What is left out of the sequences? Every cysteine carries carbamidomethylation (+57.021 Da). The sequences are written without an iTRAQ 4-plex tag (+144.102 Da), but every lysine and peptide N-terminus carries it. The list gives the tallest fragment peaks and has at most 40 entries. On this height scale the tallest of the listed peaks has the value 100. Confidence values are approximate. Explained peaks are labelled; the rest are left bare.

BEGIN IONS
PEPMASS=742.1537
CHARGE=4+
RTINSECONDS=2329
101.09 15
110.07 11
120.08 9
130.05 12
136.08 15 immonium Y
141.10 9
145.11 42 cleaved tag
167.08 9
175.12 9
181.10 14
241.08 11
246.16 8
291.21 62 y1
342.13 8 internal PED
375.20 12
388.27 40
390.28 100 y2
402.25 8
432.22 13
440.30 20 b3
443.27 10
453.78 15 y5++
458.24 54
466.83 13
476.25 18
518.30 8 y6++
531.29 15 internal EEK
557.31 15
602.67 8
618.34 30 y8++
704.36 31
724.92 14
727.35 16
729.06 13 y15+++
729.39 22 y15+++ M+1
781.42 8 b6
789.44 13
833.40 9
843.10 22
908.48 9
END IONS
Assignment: VPVPEDKYTAQVDAEEKEDVK (prob. 0.90)
Molecular formula: C120[13C]12H213N29[15N]4O43
Precursor mass error: +2.6 ppm
Matched intensity: 46%
Bonds covered: 7 of 20
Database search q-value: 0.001
Species: Homo sapiens

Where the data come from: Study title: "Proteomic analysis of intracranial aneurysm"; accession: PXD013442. Species of origin: Homo sapiens. The sample: material: brain vessel tissue; groups in itraq mix: control and three intracranial aneurysm subgroups (pooled). The digest was prepared with trypsin. Spectra were acquired by HCD fragmentation; the instrument was LTQ Orbitrap.